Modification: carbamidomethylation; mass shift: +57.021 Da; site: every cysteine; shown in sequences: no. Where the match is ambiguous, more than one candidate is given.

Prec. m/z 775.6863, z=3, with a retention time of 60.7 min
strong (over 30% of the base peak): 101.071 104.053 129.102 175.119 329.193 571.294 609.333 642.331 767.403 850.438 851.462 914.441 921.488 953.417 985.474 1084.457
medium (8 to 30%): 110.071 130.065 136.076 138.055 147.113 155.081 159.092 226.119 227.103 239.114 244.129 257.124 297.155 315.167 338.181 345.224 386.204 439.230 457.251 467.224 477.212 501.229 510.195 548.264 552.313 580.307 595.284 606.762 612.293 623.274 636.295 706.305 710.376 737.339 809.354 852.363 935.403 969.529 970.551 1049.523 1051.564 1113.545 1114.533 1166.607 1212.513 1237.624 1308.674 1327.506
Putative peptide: KTENYTDTMQQAM[Oxidation]GTGLTYR
Assignment confidence: 99%
Next best: none
Monoisotopic mass: 2324.0413 Da | Precursor error: -1.8 ppm | Measured neutral mass: 2324.037 Da | Order not fixed by the main ion series: K1-Y5
Explained peaks:
101.07 → Q immonium
104.05 → M immonium
136.08 → Y immonium
175.12 → y1+
257.12 → int. QQ
338.18 → y2+
439.23 → y3+
477.21 → b8++
548.26 → y10-H2O++
552.31 → y4+
606.76 → b10++
609.33 → y5+
612.29 → y11-H2O++
636.30 → b5+
706.31 → b12++
710.38 → y6+
737.34 → b6+
767.40 → y7+
850.44 → y8-CH4SO+
852.36 → b7+
914.44 → y8+
935.40 → b8-H2O+
953.42 → b8+
985.47 → y9+
1084.46 → b9+
1212.51 → b10+

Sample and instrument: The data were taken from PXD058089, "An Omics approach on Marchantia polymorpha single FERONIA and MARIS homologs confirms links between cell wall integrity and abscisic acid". Material from Marchantia polymorpha was analysed. Sample conditions: run type: fraction series; material: thallus with rhizoids; pooled conditions: Tak-1, Tak-2, Mpfer-1, Mpmri-1; extract: strong cation exchange fractionation; fraction: SCX fraction 7. enzyme=trypsin. Instrument: Q Exactive Plus; fragmentation: HCD.